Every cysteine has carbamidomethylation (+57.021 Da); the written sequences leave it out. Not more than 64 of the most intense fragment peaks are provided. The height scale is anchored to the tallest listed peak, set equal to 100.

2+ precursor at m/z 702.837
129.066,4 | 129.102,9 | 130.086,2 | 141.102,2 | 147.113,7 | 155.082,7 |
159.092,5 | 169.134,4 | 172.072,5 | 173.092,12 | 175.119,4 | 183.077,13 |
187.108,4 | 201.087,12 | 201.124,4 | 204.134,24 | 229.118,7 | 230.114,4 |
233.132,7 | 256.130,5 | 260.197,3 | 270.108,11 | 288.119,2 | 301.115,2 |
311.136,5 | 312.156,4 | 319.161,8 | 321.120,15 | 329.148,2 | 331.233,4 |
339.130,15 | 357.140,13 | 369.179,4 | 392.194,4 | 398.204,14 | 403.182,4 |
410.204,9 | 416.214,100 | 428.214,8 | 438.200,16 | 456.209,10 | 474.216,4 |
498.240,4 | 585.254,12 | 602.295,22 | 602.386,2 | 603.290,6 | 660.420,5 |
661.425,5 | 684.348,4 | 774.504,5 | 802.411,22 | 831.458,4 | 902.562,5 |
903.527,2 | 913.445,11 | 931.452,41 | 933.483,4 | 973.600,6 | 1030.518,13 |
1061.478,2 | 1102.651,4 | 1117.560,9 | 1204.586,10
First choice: EASSVEVTWPDGK
Est. probability: 99%
Modifications: none | Elemental formula: C61H93N15O23 | Monoisotopic mass: 1403.6569 Da | Share of listed intensity explained: 68% | Bond coverage: 10 of 12 | From protein: Cartilage acidic protein 1 (CRTAC1, Q9NQ79) | Measured neutral mass: 1403.659 Da | Order taken from the database: E1-A2, V7-T8
Peak annotations: y1-H2O+ 129.102, y1-NH3+ 130.086, y1+ 147.113, immonium W 159.092, a2+ 173.092, b2-H2O+ 183.077, y2-NH3+ 187.108, b2+ 201.087, int. VT 201.124, y2+ 204.134, int. VE 229.118, b3-H2O+ 270.108, b3+ 288.119, y3+ 319.161, b4-H2O+ 357.140, y4-H2O+ 398.204, int. SSVE 403.182, y4+ 416.214, b5-H2O+ 456.209, b5+ 474.216, b6-H2O+ 585.254, y5+ 602.295, y7+ 802.411, y8-H2O+ 913.445, y8+ 931.452, y9+ 1030.518, y10+ 1117.560, y11+ 1204.586

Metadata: The sample under study is from Homo sapiens. Fragmentation was done with HCD.